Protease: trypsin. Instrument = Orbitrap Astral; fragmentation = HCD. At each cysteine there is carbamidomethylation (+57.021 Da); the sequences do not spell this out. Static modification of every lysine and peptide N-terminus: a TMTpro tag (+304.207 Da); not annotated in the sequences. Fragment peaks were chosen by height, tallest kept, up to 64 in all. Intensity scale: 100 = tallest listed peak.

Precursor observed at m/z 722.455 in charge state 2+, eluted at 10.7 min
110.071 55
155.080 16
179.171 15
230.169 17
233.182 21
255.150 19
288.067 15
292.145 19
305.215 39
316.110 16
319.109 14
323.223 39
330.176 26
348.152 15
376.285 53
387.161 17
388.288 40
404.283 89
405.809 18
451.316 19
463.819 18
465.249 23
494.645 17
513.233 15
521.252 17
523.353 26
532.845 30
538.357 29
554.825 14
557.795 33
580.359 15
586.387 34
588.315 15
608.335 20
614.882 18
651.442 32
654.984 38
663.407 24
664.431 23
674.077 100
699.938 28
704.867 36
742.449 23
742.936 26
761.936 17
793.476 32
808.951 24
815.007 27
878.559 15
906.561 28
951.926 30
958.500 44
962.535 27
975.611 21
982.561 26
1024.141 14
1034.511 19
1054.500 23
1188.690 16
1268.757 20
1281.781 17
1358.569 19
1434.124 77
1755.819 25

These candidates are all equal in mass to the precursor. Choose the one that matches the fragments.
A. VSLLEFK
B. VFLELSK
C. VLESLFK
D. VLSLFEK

Option B, VFLELSK.

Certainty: high
Annotation:
305.215	tag ion
376.285	a1
404.283	b1
451.316	y1
523.353	a2
538.357	y2
651.442	y3
664.431	b3
793.476	b4
906.561	b5